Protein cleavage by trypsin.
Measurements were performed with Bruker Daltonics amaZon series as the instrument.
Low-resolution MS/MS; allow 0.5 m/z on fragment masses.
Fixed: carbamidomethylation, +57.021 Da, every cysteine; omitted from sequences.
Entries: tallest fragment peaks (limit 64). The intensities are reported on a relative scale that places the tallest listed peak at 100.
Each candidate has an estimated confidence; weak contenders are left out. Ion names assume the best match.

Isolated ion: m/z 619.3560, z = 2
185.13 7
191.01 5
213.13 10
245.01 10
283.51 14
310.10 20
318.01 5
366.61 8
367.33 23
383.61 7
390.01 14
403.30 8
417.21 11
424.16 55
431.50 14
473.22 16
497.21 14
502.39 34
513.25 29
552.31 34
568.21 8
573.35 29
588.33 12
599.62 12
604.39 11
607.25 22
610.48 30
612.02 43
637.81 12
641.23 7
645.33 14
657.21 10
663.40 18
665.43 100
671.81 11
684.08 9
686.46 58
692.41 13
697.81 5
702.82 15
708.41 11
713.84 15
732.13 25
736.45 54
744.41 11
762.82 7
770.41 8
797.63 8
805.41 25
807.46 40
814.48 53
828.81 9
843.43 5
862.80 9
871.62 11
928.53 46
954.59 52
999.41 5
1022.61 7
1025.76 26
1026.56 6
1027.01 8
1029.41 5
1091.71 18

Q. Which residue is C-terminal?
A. That is lysine (K).

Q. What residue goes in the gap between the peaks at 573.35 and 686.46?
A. gap=113.11; residue=leucine or isoleucine (L/I); residue mass=113.08

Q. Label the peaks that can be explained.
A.
- y2, 310.10
- y3, 367.33
- y4, 424.16
- y5, 552.31
- y6, 665.43
- y7, 736.45
- y8, 807.46
- y9, 954.59
- y10^2, 513.25
- b2, 213.13
- b5, 502.39
- b6, 573.35
- b7, 686.46
- b8, 814.48
- b9, 871.62
- b10, 928.53
- b11, 1091.71
- b8-NH3, 797.63
- a2, 185.13
- a4, 403.30
- p-H2O^2, 610.48

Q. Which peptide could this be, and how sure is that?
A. LVAFAAIQGGYK
Reliability: firm

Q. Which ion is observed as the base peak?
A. m/z 665.43 represents y6, namely the last 6 residues (IQGGYK), charge 1+.

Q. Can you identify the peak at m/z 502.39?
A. The ion b5 accounts for m/z 502.39: the first 5 residues (LVAFA), charge 1+.